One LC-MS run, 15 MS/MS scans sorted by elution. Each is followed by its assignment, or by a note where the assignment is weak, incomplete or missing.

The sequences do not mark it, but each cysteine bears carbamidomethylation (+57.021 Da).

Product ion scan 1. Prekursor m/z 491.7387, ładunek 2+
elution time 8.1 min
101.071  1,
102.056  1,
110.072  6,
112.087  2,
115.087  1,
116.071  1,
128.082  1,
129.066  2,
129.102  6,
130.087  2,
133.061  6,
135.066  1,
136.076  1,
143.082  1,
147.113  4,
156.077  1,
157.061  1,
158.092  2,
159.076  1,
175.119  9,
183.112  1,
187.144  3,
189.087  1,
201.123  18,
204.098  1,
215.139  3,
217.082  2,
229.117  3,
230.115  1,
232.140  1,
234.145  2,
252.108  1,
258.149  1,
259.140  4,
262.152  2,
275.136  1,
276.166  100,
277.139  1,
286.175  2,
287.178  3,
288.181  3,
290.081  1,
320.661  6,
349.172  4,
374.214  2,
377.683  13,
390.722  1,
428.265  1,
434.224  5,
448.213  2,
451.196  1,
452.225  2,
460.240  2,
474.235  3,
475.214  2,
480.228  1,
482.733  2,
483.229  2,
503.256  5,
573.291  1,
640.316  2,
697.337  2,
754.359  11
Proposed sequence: DLGGHEQAR - 0.99
Bonds covered: 7 of 8
From protein: Small COPII coat GTPase SAR1A (SAR1A, Q9NR31)
Measured neutral mass: 981.463 Da
Specificity: one end was not made by the enzyme
Interpreted peaks: 175.119 y1 +R, 374.214 y3 +QA, 503.256 y4 +E, 640.316 y5 +H, 320.661 y5++, 697.337 y6 +G, 349.172 y6++, 754.359 y7 +G, 377.683 y7++, 434.224 y8++ +L, 229.117 b2 +DL, 158.092 y1-NH3, 201.123 a2, 482.733 precursor-H2O++, 483.229 precursor-NH3++, 252.108 internal GGH, 101.071 imm(Q), 102.056 imm(E), 110.072 imm(H), 112.087 imm(R-NH3)

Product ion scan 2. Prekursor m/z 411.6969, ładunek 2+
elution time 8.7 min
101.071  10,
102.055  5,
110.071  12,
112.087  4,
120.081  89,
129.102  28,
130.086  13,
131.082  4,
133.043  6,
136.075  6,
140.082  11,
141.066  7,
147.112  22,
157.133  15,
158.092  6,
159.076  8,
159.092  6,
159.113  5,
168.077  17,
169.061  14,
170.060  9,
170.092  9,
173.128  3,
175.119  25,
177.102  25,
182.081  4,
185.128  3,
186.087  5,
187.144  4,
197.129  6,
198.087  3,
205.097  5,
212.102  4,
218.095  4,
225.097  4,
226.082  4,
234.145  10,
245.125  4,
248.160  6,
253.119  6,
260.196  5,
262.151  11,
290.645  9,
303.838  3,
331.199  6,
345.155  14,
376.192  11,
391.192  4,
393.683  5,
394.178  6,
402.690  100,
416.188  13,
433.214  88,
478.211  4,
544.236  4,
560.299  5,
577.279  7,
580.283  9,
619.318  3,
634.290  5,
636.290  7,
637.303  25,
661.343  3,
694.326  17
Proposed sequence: QGGFGNSR - 0.99
Bonds covered: 7 of 7
From protein: TAR DNA-binding protein 43 (TARDBP, Q13148)
Measured neutral mass: 821.379 Da
Specificity: one end was not made by the enzyme
Interpreted peaks: 175.119 y1 +R, 262.151 y2 +S, 376.192 y3 +N, 433.214 y4 +G, 580.283 y5 +F, 290.645 y5++, 637.303 y6 +G, 694.326 y7 +G, 186.087 b2 +QG, 245.125 y2-NH3, 416.188 y4-NH3, 168.077 b2-H2O, 169.061 b2-NH3, 225.097 b3-H2O, 226.082 b3-NH3, 101.071 a1, 158.092 a2, 402.690 precursor-H2O++, 177.102 internal GF-CO, 205.097 internal GF, 112.087 imm(R-NH3), 120.081 imm(F)

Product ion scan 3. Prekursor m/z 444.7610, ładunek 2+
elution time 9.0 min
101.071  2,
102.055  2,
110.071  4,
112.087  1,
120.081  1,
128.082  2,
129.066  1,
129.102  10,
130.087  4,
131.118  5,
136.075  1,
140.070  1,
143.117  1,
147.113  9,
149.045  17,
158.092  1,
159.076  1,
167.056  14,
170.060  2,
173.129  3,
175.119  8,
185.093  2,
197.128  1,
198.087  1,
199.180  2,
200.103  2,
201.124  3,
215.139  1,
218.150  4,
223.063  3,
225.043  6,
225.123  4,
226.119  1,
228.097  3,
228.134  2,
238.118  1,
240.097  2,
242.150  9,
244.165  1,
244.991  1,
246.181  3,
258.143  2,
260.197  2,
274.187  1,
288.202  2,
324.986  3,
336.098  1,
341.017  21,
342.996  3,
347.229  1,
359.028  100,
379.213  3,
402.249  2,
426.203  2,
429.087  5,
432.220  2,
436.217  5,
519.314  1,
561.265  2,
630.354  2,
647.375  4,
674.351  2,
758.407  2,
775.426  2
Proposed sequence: IQQATTVK - 0.90
Bonds covered: 6 of 7
From protein: Large ribosomal subunit protein uL6 (RPL9, P32969)
Measured neutral mass: 887.507 Da
Specificity: one end was not made by the enzyme
Interpreted peaks: 147.113 y1 +K, 246.181 y2 +V, 347.229 y3 +T, 519.314 y5 +AT, 647.375 y6 +Q, 775.426 y7 +Q, 242.150 b2 +IQ, 129.102 y1-H2O, 130.087 y1-NH3, 758.407 y7-NH3, 379.213 y7-H2O++, 225.123 b2-NH3, 101.071 imm(Q)

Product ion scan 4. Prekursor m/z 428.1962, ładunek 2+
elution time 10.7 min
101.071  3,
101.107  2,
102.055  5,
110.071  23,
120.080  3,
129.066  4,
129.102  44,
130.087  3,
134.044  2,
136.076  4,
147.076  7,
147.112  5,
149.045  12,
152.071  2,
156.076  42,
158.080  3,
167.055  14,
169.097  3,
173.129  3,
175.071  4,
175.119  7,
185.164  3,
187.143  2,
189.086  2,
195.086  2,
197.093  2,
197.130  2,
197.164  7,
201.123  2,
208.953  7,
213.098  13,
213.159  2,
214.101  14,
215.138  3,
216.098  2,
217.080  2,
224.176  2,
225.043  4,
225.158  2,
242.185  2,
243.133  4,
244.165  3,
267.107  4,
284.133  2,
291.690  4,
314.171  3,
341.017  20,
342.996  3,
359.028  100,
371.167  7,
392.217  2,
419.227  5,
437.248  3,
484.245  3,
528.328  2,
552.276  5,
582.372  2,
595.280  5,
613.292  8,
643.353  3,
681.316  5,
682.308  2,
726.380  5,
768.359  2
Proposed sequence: SSEDYVR - 0.70
Measured neutral mass: 854.378 Da
Interpreted peaks: 175.119 y1 +R, 437.248 y3 +YV, 552.276 y4 +D, 681.316 y5 +E, 768.359 y6 +S, 175.071 b2 +SS, 147.076 a2, 102.055 imm(E), 136.076 imm(Y)

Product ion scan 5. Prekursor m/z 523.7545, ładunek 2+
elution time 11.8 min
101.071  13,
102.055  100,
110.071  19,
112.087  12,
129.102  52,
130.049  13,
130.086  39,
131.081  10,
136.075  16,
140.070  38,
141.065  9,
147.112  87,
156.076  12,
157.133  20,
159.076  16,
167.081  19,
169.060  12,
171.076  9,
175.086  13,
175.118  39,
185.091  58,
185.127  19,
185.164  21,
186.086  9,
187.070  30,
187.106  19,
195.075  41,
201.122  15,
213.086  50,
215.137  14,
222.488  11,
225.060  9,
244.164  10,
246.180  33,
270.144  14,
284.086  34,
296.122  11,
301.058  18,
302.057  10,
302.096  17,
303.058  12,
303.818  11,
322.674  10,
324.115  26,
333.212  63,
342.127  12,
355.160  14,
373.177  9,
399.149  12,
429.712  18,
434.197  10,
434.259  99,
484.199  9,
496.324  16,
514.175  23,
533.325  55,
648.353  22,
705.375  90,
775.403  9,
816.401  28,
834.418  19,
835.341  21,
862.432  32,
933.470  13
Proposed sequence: ET[Dehydrated]EGDVTSVK - 0.55; or E[Dehydrated]TEGDVTSVK - 0.35
The doubt is over which residue is modified.
From protein: T-complex protein 1 subunit theta (CCT8, P50990)
Measured neutral mass: 1045.494 Da
Interpreted peaks (top candidate): 147.112 y1 +K, 246.180 y2 +V, 333.212 y3 +S, 434.259 y4 +T, 533.325 y5 +V, 648.353 y6 +D, 705.375 y7 +G, 834.418 y8 +E, 213.086 b2 +ET[Dehydrated], 342.127 b3 +E, 399.149 b4 +G, 514.175 b5 +D, 129.102 y1-H2O, 130.086 y1-NH3, 816.401 y8-H2O, 195.075 b2-H2O, 324.115 b3-H2O, 102.055 a1, 185.091 a2, 159.076 internal EG-CO, 169.060 internal EG-H2O, 187.070 internal EG, 187.106 internal SV, 201.122 internal VT, 284.086 internal EGD-H2O, 302.096 internal EGD

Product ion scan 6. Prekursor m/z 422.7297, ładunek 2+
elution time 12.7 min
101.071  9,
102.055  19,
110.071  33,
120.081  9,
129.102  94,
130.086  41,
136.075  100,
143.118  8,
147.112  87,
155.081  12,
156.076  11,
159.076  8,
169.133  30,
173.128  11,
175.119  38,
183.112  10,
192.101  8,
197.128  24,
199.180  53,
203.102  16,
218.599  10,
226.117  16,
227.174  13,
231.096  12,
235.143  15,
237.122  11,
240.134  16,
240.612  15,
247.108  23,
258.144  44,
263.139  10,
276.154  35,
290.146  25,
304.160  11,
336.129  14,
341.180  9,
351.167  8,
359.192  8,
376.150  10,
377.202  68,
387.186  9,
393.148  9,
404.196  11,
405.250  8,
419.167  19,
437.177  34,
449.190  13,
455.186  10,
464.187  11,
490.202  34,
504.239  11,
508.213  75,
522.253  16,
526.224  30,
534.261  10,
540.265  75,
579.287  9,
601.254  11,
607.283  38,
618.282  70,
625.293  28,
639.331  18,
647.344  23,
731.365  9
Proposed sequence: LINAEER - 0.50; or ILNDQNK - 0.30
Different peptides fit this precursor.
Measured neutral mass: 843.445 Da
Interpreted peaks (top candidate): 175.119 y1 +R, 304.160 y2 +E, 504.239 y4 +AE, 618.282 y5 +N, 731.365 y6 +I, 227.174 b2 +LI, 601.254 y5-NH3, 199.180 a2, 102.055 imm(E)

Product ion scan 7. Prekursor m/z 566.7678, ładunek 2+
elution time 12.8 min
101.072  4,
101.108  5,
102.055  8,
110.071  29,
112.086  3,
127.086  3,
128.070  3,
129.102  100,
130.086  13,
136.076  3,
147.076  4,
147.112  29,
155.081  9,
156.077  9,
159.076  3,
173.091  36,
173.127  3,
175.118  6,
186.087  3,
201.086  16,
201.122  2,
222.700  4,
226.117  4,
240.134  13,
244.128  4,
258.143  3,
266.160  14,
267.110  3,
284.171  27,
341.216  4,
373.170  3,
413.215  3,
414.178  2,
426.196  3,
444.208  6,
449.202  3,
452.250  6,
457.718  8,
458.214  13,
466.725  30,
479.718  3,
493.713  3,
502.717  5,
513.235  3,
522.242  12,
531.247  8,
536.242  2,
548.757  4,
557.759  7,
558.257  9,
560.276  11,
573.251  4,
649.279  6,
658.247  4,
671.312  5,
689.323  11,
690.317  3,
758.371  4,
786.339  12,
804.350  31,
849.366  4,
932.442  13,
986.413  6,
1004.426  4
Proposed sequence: AEKDEFEHK - 0.99
Bonds covered: 8 of 8
From protein: Heat shock 70 kDa protein 1A (HSPA1A, P0DMV8)
Measured neutral mass: 1131.521 Da
Specificity: one end was not made by the enzyme
Interpreted peaks: 147.112 y1 +K, 284.171 y2 +H, 413.215 y3 +E, 560.276 y4 +F, 689.323 y5 +E, 804.350 y6 +D, 932.442 y7 +K, 466.725 y7++, 531.247 y8++ +E, 201.086 b2 +AE, 444.208 b4 +KD, 573.251 b5 +E, 849.366 b7 +FE, 986.413 b8 +H, 493.713 b8++, 129.102 y1-H2O, 130.086 y1-NH3, 266.160 y2-H2O, 671.312 y5-H2O, 786.339 y6-H2O, 457.718 y7-H2O++, 458.214 y7-NH3++, 522.242 y8-H2O++, 426.196 b4-H2O, 173.091 a2, 557.759 precursor-H2O++, 558.257 precursor-NH3++, 240.134 internal EK-H2O, 244.128 internal KD, 258.143 internal EK, 267.110 internal EH, 373.170 internal EKD, 414.178 internal FEH, 101.108 imm(K), 102.055 imm(E), 110.071 imm(H)

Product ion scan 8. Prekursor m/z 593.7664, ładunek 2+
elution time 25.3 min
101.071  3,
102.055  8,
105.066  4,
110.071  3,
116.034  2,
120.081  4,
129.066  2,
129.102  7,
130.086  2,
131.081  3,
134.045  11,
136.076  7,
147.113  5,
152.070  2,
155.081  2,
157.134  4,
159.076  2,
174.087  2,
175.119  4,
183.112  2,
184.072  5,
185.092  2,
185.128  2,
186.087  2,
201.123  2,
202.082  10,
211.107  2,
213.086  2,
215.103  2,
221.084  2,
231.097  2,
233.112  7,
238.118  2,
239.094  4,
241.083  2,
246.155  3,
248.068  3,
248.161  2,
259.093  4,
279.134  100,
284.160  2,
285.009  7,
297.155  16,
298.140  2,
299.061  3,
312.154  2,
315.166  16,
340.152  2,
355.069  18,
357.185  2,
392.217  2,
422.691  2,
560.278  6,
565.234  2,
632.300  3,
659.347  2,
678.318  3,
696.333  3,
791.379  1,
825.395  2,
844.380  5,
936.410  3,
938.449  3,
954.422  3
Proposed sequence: GGSGSGPT[Dehydrated]IEEVD - 0.20; or GGSGS[Dehydrated]GPTIEEVD - 0.15
The doubt is over which residue is modified.
Measured neutral mass: 1185.518 Da
Interpreted peaks (top candidate): 134.045 y1 +D, 233.112 y2 +V, 202.082 b3 +GGS, 696.333 b9, 954.422 b11 +EE, 116.034 y1-H2O, 215.103 y2-H2O, 184.072 b3-H2O, 565.234 b8-H2O, 678.318 b9-H2O, 936.410 b11-H2O, 174.087 a3, 102.055 imm(E)

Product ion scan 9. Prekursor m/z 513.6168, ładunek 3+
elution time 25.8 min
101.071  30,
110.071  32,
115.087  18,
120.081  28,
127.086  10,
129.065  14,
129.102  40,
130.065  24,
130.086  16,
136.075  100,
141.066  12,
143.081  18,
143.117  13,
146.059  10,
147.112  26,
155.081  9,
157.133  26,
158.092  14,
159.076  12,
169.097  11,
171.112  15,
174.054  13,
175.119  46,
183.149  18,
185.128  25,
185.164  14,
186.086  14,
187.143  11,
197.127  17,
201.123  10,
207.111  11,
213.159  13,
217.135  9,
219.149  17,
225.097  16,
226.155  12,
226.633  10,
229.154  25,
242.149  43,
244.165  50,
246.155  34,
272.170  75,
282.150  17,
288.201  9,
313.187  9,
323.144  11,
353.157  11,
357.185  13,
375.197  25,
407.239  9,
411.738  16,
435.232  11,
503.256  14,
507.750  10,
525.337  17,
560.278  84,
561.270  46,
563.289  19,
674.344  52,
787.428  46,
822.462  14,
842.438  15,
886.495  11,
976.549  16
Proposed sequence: PLSHQPGPEAPALPK - 0.85
Bonds covered: 6 of 14
From protein: Valine--tRNA ligase (VARS1, P26640)
Measured neutral mass: 1537.829 Da
Interpreted peaks: 147.112 y1 +K, 244.165 y2 +P, 525.337 y5 +PAL, 822.462 y8 +PEA, 411.738 y8++, 976.549 y10 +PG, 435.232 b4, 563.289 b5 +Q, 282.150 b5++, 507.750 b10++, 129.102 y1-H2O, 130.086 y1-NH3, 226.155 y2-H2O, 183.149 a2, 407.239 a4, 101.071 imm(Q), 110.071 imm(H)

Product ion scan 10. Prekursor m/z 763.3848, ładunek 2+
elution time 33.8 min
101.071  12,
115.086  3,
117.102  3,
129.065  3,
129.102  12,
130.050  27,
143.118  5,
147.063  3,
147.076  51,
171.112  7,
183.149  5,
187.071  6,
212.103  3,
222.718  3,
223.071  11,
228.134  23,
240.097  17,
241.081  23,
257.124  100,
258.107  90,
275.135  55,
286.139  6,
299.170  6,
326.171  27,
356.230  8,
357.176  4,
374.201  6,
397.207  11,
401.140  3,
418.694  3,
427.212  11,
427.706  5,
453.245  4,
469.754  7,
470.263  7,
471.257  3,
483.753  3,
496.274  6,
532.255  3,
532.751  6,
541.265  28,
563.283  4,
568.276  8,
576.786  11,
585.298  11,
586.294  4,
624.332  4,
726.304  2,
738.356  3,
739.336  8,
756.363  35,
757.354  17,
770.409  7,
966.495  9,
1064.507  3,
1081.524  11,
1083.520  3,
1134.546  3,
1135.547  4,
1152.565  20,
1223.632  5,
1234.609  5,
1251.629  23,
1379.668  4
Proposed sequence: KAGVNN[Deamidated]GNPLDAVQQ - 0.75; or KAGVN[Deamidated]NGNPLDAVQQ - 0.20
The doubt is over which residue is modified.
From protein: Streptavidin (P22629)
Measured neutral mass: 1524.755 Da
Interpreted peaks (top candidate): 147.076 y1 +Q, 275.135 y2 +Q, 374.201 y3 +V, 770.409 y7, 356.230 b4, 585.298 b6 +NN[Deamidated], 756.363 b8 +GN, 427.212 b9++ +P, 966.495 b10 +L, 483.753 b10++, 1081.524 b11 +D, 541.265 b11++, 1152.565 b12 +A, 576.786 b12++, 1251.629 b13 +V, 129.065 y1-H2O, 130.050 y1-NH3, 257.124 y2-H2O, 258.107 y2-NH3, 357.176 y3-NH3, 453.245 b5-NH3, 568.276 b6-NH3, 738.356 b8-H2O, 739.336 b8-NH3, 418.694 b9-NH3++, 1064.507 b11-NH3, 532.255 b11-H2O++, 532.751 b11-NH3++, 1134.546 b12-H2O, 1135.547 b12-NH3, 1234.609 b13-NH3, 1223.632 a13, 143.118 internal AV-CO, 171.112 internal AV, 187.071 internal DA, 212.103 internal NP, 228.134 internal VQ, 286.139 internal DAV, 299.170 internal AVQ, 326.171 internal PLD, 397.207 internal PLDA, 401.140 internal NN[Deamidated]GN, 496.274 internal PLDAV, 624.332 internal PLDAVQ, 101.071 imm(Q)

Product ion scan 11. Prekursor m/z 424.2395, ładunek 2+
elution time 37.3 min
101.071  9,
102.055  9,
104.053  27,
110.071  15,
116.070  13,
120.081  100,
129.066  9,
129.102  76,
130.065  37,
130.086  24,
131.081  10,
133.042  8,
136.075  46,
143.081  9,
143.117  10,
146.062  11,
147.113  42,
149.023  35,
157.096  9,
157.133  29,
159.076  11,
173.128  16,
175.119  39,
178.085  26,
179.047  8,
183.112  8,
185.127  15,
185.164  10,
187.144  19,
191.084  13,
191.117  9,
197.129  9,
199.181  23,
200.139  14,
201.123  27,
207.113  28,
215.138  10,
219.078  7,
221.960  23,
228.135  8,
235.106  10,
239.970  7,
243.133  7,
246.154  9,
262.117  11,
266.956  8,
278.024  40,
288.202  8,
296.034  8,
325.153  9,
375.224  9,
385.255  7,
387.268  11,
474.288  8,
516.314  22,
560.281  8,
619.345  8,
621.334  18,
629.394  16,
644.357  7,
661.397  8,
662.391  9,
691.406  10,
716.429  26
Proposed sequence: MSIEVLR - 0.95
Bonds covered: 6 of 6
From protein: Exportin-T (XPOT, O43592)
Measured neutral mass: 846.464 Da
Specificity: one end was not made by the enzyme
Interpreted peaks: 175.119 y1 +R, 288.202 y2 +L, 387.268 y3 +V, 516.314 y4 +E, 629.394 y5 +I, 716.429 y6 +S, 219.078 b2 +MS, 560.281 b5 +IEV, 191.084 a2, 102.055 imm(E), 104.053 imm(M)

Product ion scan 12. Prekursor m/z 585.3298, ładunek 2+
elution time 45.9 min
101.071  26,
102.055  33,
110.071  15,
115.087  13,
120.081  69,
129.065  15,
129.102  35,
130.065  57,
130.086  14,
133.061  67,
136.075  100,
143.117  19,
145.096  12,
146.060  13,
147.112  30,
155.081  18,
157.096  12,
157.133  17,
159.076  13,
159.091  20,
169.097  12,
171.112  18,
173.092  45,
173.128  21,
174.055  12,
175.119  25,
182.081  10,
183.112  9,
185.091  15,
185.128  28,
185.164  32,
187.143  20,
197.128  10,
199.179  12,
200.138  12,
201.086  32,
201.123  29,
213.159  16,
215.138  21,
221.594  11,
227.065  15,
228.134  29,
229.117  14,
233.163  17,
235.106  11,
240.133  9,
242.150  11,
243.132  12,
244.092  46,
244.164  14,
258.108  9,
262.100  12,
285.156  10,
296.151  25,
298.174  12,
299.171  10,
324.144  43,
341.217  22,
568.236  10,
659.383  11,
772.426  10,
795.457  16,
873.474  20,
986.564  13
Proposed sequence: IVQVALNGLEN - 0.99
Bonds covered: 5 of 10
Measured neutral mass: 1168.645 Da
Specificity: one end was not made by the enzyme
Interpreted peaks: 133.061 y1 +N, 262.100 y2 +E, 213.159 b2 +IV, 341.217 b3 +Q, 795.457 b8, 244.092 y2-H2O, 185.164 a2, 101.071 imm(Q), 102.055 imm(E)

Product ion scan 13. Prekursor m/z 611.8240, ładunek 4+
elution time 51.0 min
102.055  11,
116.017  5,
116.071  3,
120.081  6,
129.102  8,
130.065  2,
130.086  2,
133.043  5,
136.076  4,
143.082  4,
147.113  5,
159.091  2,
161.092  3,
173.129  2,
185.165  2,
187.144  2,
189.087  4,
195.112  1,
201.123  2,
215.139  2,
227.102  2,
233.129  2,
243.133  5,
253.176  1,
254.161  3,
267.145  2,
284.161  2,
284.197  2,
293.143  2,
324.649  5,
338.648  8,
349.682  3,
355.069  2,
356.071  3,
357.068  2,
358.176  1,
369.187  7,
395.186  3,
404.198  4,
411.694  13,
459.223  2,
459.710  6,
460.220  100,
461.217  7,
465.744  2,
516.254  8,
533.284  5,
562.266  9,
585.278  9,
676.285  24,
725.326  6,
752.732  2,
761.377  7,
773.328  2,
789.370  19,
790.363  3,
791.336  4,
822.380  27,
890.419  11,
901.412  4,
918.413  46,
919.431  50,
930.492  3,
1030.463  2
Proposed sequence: no peptide assigned
Measured neutral mass: 2443.267 Da

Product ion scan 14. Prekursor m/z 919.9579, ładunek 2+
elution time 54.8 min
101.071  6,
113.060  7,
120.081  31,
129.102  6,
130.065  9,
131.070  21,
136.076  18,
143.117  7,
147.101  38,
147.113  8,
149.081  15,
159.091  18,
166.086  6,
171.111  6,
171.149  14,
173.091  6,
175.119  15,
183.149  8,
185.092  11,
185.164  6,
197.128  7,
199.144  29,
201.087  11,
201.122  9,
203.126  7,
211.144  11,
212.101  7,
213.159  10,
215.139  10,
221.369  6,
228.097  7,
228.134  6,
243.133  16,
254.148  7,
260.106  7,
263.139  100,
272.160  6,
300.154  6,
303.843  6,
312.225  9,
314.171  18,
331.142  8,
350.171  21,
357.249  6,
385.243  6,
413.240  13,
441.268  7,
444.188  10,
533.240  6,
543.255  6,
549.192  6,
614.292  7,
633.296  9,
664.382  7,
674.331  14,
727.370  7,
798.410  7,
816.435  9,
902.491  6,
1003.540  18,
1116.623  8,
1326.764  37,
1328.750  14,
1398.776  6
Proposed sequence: VCTTVAIAIVAETCSPF - 0.85
Bonds covered: 5 of 16
From protein: Splicing factor 3B subunit 1 (SF3B1, O75533)
Measured neutral mass: 1837.901 Da
Specificity: one end was not made by the enzyme
Interpreted peaks: 166.086 y1 +F, 263.139 y2 +P, 350.171 y3 +S, 260.106 b2 +VC, 816.435 b8, 444.188 b4-H2O, 543.255 b5-H2O, 614.292 b6-H2O, 798.410 b8-H2O, 254.148 internal TVA-H2O, 272.160 internal TVA, 300.154 internal VAE, 385.243 internal TVAI, 413.240 internal IVAE, 120.081 imm(F)

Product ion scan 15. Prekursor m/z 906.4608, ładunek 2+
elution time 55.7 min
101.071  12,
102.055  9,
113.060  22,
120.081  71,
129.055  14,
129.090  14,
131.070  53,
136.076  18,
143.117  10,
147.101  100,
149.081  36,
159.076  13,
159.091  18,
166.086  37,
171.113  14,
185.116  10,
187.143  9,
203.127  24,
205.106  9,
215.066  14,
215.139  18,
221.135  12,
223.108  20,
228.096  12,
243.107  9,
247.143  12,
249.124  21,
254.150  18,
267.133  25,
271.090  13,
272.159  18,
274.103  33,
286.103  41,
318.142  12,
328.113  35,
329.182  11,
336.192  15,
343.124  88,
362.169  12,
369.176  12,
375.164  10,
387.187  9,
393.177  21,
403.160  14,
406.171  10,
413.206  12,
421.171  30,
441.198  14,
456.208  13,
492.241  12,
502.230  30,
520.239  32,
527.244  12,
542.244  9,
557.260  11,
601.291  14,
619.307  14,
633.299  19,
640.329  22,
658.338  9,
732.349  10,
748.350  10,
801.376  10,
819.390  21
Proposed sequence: SADFVVEAIGTEVGTLGF - 0.99
Bonds covered: 10 of 17
From protein: Filamin-C (FLNC, Q14315)
Measured neutral mass: 1810.907 Da
Specificity: one end was not made by the enzyme
Interpreted peaks: 166.086 y1 +F, 223.108 y2 +G, 336.192 y3 +L, 159.076 b2 +SA, 274.103 b3 +D, 421.171 b4 +F, 520.239 b5 +V, 619.307 b6 +V, 748.350 b7 +E, 819.390 b8 +A, 403.160 b4-H2O, 502.230 b5-H2O, 801.376 b8-H2O, 393.177 a4, 492.241 a5, 254.150 internal IGT-H2O, 272.159 internal IGT, 329.182 internal GTLG, 362.169 internal DFV, 387.187 internal GTEV, 102.055 imm(E), 120.081 imm(F)

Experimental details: The sample was prepared from Homo sapiens. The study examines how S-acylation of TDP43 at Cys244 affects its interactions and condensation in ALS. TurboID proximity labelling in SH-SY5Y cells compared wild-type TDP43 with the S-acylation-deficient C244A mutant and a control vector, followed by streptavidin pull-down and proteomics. Experimental condition: strain: SH-SY5Y; material: cells; genotype: TurboID-TDP43 C244A mutant; extract: streptavidin pull-down. Peptides were generated by digestion with trypsin. Data were collected with HCD fragmentation on Q Exactive.